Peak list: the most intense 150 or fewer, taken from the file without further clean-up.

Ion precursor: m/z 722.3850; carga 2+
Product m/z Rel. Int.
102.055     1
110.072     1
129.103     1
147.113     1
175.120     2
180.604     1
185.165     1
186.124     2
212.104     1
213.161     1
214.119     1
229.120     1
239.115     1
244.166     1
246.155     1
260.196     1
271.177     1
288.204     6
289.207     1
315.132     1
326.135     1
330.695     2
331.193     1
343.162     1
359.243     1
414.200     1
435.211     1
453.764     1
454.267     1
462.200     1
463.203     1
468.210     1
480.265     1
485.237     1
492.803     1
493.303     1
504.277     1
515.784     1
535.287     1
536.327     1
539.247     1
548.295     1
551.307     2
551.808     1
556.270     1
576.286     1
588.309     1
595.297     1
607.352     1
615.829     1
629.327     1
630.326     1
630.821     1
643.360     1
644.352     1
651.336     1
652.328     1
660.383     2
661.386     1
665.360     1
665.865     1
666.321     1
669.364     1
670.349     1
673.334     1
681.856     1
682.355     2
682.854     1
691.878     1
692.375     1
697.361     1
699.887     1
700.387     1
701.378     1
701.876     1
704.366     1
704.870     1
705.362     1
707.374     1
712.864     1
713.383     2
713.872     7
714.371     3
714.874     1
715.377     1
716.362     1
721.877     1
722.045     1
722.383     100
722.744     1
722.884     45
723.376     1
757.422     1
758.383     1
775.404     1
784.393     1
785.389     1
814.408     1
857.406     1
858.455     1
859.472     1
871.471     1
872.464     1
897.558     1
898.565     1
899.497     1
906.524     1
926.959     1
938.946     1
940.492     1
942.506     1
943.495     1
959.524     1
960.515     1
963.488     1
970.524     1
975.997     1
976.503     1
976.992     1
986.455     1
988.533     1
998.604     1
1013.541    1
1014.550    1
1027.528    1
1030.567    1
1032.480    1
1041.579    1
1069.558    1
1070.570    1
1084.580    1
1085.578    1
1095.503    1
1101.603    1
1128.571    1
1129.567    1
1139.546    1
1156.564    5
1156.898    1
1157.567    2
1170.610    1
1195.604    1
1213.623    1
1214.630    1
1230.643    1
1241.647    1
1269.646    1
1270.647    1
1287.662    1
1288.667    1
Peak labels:
175.120	y1 +R
288.204	y2 +I
504.277	y4 +SE
660.383	y5 +R
775.404	y6 +D
959.524	y8 +AL
480.265	y8++
1030.567	y9 +A
515.784	y9++
1101.603	y10 +A
551.307	y10++
1230.643	y11 +E
615.829	y11++
665.360	y12++ +V
214.119	b2 +NV
343.162	b3 +E
414.200	b4 +A
485.237	b5 +A
556.270	b6 +A
669.364	b7 +L
784.393	b8 +D
940.492	b9 +R
1027.528	b10 +S
1156.564	b11 +E
1269.646	b12 +I
271.177	y2-NH3
643.360	y5-NH3
758.383	y6-NH3
871.471	y7-NH3
942.506	y8-NH3
1013.541	y9-NH3
1084.580	y10-NH3
1213.623	y11-NH3
326.135	b3-NH3
468.210	b5-NH3
539.247	b6-NH3
652.328	b7-NH3
1139.546	b11-NH3
186.124	a2
1128.571	a11
1241.647	a12
713.383	prec-H2O++
713.872	prec-NH3++
722.383	prec++
229.120	int. VE
102.055	Imm-E
289.207	y2 iso1
551.808	y10++ iso1
661.386	y5 iso1
665.865	y12++ iso1
714.371	prec-NH3++ iso1
714.874	prec-NH3++ iso2
715.377	prec-NH3++ iso3
722.884	prec++ iso1
785.389	b8 iso1
1014.550	y9-NH3 iso1
1085.578	y10-NH3 iso1
1129.567	a11 iso1
1157.567	b11 iso1
1214.630	y11-NH3 iso1
1270.647	b12 iso1
Likeliest peptide: NVEAAALDRSEIR
Posterior probability: 0.99
Lower-ranked matches: n/a
Mods: none
Mass error: +5.3 ppm
Backbone bonds with an ion: 12 of 12
Protein match: Methyl-accepting chemotaxis protein (DVU_1975, Q72AL7)
Species: Nitratidesulfovibrio vulgaris
Observed mass: 1442.755 Da
Order not fixed by the main ion series: none
Apparently also in the isolation window: AGSTETPKVVDALR (2+, m/z 722.39): y3 359.243, y8 897.558, b10 970.524, y9 998.604

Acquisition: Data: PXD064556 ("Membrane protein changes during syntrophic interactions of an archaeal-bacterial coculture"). The study covers Nitratidesulfovibrio vulgaris str. Hildenborough and Methanococcus maripaludis S2. The sample: material: whole cells; medium: CCMA medium, anaerobic, 37 °C; time: stationary phase. The digesting enzyme was trypsin. Run on Orbitrap Exploris 480, fragmented with HCD.